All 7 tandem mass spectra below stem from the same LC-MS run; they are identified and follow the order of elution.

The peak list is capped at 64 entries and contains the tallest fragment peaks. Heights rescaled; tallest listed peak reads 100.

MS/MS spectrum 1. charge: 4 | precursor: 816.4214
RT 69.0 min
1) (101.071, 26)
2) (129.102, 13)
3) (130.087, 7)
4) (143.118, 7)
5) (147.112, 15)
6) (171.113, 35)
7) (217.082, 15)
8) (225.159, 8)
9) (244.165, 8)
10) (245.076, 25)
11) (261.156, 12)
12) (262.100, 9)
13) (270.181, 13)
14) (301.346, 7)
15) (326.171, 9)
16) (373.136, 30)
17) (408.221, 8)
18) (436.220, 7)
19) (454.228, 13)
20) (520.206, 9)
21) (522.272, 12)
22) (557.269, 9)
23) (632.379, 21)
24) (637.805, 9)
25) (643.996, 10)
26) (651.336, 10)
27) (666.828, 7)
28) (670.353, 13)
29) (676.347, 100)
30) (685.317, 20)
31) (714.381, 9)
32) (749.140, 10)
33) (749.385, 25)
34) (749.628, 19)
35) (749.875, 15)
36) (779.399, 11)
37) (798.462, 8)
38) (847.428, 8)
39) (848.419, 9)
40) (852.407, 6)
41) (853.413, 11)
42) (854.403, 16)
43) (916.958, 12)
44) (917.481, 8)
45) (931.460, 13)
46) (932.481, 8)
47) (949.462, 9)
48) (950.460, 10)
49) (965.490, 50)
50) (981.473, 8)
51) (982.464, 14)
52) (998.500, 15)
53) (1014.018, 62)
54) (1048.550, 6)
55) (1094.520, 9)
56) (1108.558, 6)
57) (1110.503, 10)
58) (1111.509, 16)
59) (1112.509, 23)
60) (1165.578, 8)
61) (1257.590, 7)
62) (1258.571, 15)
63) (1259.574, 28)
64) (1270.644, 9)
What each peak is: 147.112 [y1], 714.381 [y13^2], 522.272 [y14^3], 916.958 [y18^2], 965.490 [y19^2], 643.996 [y19^3], 1014.018 [y20^2], 676.347 [y20^3], 1165.578 [y23^2], 1270.644 [y25^2], 847.428 [y25^3], 998.500 [y30^3], 171.113 [b2], 270.181 [b3], 129.102 [y1-18], 130.087 [y1-17], 143.118 [a2], 326.171 [int PLD], 454.228 [int PTGPT], 101.071 [imm(Q)]
Potential peptides:
1. VAVPTGPTPLDSTPPGGGPHPLTGQEEARAVEK (very likely, 90%)
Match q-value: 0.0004
From protein: Ubiquitin carboxyl-terminal hydrolase 19 (Usp19, Q3UJD6)
Measured neutral mass: 3261.656 Da
Probable second peptide in the scan: DEQFEQCVQNFNK (2+), giving 245.076 [b2], 261.156 [y2], 373.136 [b3], 408.221 [y3], 520.206 [b4], 852.407 [y7]

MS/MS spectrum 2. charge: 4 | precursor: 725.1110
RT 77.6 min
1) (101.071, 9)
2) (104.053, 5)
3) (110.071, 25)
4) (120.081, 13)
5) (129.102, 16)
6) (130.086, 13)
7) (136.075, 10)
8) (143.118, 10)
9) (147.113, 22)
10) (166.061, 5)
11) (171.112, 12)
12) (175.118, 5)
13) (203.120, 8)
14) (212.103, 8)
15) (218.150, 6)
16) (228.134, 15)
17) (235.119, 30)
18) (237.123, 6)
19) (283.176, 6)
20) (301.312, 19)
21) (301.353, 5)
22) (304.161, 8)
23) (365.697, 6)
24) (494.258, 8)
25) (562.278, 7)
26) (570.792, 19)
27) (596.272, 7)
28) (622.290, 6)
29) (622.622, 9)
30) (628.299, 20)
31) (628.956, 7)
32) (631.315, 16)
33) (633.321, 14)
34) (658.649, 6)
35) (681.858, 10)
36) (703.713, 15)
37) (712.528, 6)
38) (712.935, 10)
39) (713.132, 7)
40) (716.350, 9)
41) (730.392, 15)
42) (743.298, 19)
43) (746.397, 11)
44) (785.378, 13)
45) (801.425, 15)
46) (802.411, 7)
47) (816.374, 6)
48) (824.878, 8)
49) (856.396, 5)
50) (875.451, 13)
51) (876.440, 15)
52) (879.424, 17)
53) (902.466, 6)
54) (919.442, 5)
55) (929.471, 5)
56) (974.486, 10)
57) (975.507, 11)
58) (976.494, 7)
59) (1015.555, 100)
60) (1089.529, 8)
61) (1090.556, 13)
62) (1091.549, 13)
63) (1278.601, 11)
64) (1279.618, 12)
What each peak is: 147.113 [y1], 218.150 [y2], 494.258 [y4], 631.315 [y5], 730.392 [y6], 365.697 [y6^2], 801.425 [y7], 929.471 [y8], 570.792 [y10^2], 628.299 [y11^2], 824.878 [y14^2], 1015.555 [b9], 879.424 [b15^2], 129.102 [y1-18], 130.086 [y1-17], 562.278 [y10-17^2], 816.374 [y14-17^2], 919.442 [b16-17^2], 143.118 [int AV-28], 171.112 [int AV], 212.103 [int PN], 235.119 [int PH], 743.298 [int PHTYED], 101.071 [imm(Q)], 110.071 [imm(H)], 120.081 [imm(F)], 136.075 [imm(Y)]
Potential peptides:
1. LPGVRTYIDPHTYEDPNQAVHEFAK (very likely, 90%)
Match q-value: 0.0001
From protein: Ephrin type-A receptor 5 (Epha5, Q60629)
Measured neutral mass: 2896.415 Da

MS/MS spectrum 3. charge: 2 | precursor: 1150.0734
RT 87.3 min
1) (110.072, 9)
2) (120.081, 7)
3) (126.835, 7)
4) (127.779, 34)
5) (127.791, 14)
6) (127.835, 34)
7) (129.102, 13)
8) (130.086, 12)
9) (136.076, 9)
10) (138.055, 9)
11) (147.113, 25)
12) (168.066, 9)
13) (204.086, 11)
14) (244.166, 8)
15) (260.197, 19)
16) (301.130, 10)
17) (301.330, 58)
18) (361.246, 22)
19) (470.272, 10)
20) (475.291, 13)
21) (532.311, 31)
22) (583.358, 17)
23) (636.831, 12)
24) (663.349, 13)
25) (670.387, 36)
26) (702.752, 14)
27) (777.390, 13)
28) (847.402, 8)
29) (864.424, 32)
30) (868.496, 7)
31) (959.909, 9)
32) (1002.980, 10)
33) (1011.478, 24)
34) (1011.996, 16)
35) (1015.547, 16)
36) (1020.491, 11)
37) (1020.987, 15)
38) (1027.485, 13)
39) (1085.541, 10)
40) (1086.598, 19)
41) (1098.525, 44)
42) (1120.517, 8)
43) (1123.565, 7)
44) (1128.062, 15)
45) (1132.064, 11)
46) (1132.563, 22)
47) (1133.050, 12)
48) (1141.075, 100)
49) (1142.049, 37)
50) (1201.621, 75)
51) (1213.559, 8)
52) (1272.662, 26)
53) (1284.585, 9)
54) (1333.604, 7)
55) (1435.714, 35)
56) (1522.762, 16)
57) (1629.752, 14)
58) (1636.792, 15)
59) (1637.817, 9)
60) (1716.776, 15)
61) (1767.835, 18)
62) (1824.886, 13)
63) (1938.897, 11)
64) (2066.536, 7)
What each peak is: 147.113 [y1], 260.197 [y2], 361.246 [y3], 475.291 [y4], 532.311 [y5], 663.349 [y6], 777.390 [y7], 864.424 [y8], 1027.485 [y9], 1098.525 [y10], 1213.559 [y11], 1284.585 [y12], 1629.752 [y15], 1716.776 [y16], 1085.541 [y20^2], 470.272 [b4], 583.358 [b5], 670.387 [b6], 868.496 [b8], 1015.547 [b9], 1086.598 [b10], 1201.621 [b11], 1272.662 [b12], 636.831 [b12^2], 1435.714 [b13], 1522.762 [b14], 1636.792 [b15], 1767.835 [b16], 1824.886 [b17], 1938.897 [b18], 1020.491 [b19^2], 129.102 [y1-18], 130.086 [y1-17], 847.402 [y8-17], 1011.478 [b19-18^2], 1141.075 [precursor-18^2], 120.081 [imm(F)], 136.076 [imm(Y)], 1020.987 [b19^2 iso1]
Potential peptides:
1. EAIRISPTFADAYSNMGNTLK (near certain, 99%)
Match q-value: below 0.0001
From protein: UDP-N-acetylglucosamine--peptide N-acetylglucosaminyltransferase 110 kDa subunit (Ogt, Q8CGY8)
Measured neutral mass: 2298.132 Da

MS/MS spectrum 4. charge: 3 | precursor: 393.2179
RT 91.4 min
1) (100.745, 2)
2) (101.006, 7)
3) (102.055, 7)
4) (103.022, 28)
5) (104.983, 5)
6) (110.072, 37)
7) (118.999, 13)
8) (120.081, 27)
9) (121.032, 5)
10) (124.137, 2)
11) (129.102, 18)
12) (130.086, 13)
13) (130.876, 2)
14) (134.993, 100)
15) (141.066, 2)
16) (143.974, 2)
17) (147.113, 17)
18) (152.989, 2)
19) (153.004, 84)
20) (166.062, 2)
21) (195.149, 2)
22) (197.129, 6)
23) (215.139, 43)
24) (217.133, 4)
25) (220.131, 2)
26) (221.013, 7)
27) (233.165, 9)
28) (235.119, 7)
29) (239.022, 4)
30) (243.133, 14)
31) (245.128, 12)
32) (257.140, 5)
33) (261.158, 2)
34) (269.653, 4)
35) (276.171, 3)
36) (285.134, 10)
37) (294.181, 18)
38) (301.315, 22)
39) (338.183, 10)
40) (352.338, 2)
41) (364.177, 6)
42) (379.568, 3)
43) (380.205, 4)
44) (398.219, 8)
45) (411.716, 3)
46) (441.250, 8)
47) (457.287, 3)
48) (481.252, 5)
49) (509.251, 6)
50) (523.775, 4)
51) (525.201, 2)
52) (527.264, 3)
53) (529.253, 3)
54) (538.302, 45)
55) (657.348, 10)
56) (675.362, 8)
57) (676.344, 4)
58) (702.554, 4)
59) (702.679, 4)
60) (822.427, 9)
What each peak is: 147.113 [y1], 294.181 [y2], 441.250 [y3], 538.302 [y4], 269.653 [y4^2], 675.362 [y5], 338.183 [y5^2], 822.427 [y6], 411.716 [y6^2], 243.133 [b2], 129.102 [y1-18], 130.086 [y1-17], 276.171 [y2-18], 523.775 [y8-18^2], 215.139 [a2], 398.219 [int LFH], 527.264 [int ELFH], 529.253 [int FHPF], 102.055 [imm(E)], 110.072 [imm(H)], 120.081 [imm(F)]
Potential peptides:
1. LELFHPFFK (near certain, 99%)
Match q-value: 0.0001
From protein: Rho GTPase-activating protein 35 (Arhgap35, Q91YM2)
Measured neutral mass: 1176.632 Da

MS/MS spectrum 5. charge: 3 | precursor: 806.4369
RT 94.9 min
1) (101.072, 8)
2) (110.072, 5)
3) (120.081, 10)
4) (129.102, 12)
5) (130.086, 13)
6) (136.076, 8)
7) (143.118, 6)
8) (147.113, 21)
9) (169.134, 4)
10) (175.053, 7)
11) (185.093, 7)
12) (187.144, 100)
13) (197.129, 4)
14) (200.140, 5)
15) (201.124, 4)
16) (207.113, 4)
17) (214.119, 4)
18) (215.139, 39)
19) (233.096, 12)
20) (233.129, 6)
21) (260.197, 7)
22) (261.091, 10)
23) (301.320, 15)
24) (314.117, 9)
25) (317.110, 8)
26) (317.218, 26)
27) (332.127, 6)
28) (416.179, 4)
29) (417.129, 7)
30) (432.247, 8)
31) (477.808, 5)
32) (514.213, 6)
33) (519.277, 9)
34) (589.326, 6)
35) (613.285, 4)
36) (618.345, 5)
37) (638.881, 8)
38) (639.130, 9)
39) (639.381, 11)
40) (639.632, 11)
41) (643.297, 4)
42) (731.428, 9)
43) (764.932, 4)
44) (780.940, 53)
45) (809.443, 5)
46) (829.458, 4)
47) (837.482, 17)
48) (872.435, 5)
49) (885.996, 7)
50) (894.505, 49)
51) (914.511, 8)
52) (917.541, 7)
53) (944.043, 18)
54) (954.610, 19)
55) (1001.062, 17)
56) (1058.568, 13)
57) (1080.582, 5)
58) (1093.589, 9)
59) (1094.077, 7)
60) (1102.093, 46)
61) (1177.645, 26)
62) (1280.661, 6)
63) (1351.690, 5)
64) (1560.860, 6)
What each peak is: 147.113 [y1], 260.197 [y2], 317.218 [y3], 432.247 [y4], 809.443 [y7], 1560.860 [y14], 780.940 [y14^2], 837.482 [y15^2], 894.505 [y16^2], 944.043 [y17^2], 1001.062 [y18^2], 1058.568 [y19^2], 1102.093 [y20^2], 215.139 [b2], 129.102 [y1-18], 130.086 [y1-17], 885.996 [y16-17^2], 1093.589 [y20-17^2], 197.129 [b2-18], 514.213 [b5-17], 613.285 [b6-17], 187.144 [a2], 201.124 [int LS], 214.119 [int NV], 317.110 [int SDN], 416.179 [int SDNV], 101.072 [imm(Q)], 136.076 [imm(Y)]
Potential peptides:
1. TLSDNVNLPQGVRTIYTIDGLK (near certain, 99%)
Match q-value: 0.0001
From protein: Serine/threonine-protein kinase DCLK1 (Dclk1, Q9JLM8)
Measured neutral mass: 2416.289 Da
Probable second peptide in the scan: EMACPYSVLVSGDIK (2+), giving 261.091 [b2], 332.127 [b3], 519.277 [y5], 618.345 [y6], 731.428 [y7], 1177.645 [y11], 1280.661 [y12], 1351.690 [y13]

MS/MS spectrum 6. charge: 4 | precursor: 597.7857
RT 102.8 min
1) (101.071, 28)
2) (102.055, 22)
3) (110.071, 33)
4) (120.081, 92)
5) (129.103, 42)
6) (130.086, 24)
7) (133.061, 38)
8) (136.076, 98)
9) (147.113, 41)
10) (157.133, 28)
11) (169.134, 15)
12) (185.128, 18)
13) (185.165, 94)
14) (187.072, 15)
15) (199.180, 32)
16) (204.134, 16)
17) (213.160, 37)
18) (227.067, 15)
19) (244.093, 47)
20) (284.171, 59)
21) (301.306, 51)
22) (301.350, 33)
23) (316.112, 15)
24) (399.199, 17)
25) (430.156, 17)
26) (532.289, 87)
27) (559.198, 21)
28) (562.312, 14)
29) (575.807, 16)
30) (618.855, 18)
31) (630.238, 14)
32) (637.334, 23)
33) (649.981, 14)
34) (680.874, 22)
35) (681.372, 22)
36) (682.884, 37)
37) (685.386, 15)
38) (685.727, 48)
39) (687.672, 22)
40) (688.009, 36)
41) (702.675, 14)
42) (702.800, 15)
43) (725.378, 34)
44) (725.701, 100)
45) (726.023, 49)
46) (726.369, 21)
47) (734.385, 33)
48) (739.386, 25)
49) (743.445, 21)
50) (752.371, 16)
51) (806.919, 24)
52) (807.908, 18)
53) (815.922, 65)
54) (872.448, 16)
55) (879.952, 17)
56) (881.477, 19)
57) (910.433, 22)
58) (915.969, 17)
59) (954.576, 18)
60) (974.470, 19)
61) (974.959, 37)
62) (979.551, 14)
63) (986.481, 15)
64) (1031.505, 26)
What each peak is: 147.113 [y1], 284.171 [y2], 399.199 [y3], 562.312 [y9^2], 618.855 [y10^2], 682.884 [y11^2], 734.385 [y12^2], 815.922 [y13^2], 879.952 [y14^2], 244.093 [b2], 430.156 [b4], 559.198 [b5], 630.238 [b6], 129.103 [y1-18], 130.086 [y1-17], 725.378 [y12-18^2], 806.919 [y13-18^2], 227.067 [b2-17], 316.112 [int ADE], 101.071 [imm(Q)], 102.055 [imm(E)], 110.071 [imm(H)], 136.076 [imm(Y)]
Potential peptides:
1. DQADEAQYCQLVRQLLDDHK (near certain, 99%)
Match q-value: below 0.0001
From protein: Branched-chain alpha-ketoacid dehydrogenase kinase (Bckdk, O55028)
Measured neutral mass: 2387.114 Da

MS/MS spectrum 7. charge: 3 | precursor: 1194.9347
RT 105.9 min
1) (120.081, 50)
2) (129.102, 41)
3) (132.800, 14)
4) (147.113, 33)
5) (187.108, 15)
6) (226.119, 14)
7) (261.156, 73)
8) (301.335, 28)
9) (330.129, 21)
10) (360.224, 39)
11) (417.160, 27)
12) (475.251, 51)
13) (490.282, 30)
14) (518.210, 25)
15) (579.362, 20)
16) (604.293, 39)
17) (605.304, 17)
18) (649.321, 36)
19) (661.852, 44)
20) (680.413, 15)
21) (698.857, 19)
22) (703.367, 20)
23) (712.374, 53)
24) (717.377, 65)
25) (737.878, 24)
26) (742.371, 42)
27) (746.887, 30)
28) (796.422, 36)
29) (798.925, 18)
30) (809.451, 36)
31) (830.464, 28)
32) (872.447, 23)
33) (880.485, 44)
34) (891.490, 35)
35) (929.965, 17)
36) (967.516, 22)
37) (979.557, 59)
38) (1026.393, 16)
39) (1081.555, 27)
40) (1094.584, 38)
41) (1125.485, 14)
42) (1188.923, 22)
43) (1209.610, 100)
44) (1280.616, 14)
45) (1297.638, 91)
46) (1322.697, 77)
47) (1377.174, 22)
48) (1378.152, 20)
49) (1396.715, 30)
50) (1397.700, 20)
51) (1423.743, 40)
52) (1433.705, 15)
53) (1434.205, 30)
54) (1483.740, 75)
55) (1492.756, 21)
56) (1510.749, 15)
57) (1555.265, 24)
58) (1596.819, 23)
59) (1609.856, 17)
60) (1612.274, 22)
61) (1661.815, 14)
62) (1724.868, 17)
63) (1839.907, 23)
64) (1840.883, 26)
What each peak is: 147.113 [y1], 261.156 [y2], 360.224 [y3], 475.251 [y4], 604.293 [y5], 717.377 [y6], 830.464 [y7], 967.516 [y8], 1081.555 [y9], 1297.638 [y11], 649.321 [y11^2], 1396.715 [y12], 698.857 [y12^2], 1483.740 [y13], 742.371 [y13^2], 1596.819 [y14], 872.447 [y15^2], 929.965 [y16^2], 579.362 [b5], 680.413 [b6], 809.451 [b7], 880.485 [b8], 979.557 [b9], 490.282 [b9^2], 1094.584 [b10], 1209.610 [b11], 605.304 [b11^2], 1322.697 [b12], 661.852 [b12^2], 1423.743 [b13], 712.374 [b13^2], 1609.856 [b15], 1724.868 [b16], 1839.907 [b17], 1377.174 [b25^2], 1433.705 [b26^2], 1612.274 [b29^2], 1661.815 [b30^2], 129.102 [y1-18], 1280.616 [y11-17], 703.367 [b13-18^2], 1492.756 [b14-18], 746.887 [b14-18^2], 796.422 [b15-18^2], 1188.923 [precursor-18^3], 187.108 [int SV], 330.129 [int VDD], 417.160 [int SVDD], 120.081 [imm(F)], 1434.205 [b26^2 iso1]
Potential peptides:
1. [Gln->pyro-Glu]-QVRVLTEAVDDITSVDDFLSVSENHILEDVNK (near certain, 99%)
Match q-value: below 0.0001
From protein: Catenin alpha-2 (Ctnna2, Q61301)
Measured neutral mass: 3581.782 Da

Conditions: The sample originates from Mus musculus. Experimental condition: strain: C57BL/10J; extract: SDS lysate, MED FASP LysC and trypsin digest. The enzyme used for digestion was trypsin. For these measurements the instrument was Q Exactive HF and fragmentation was done by HCD.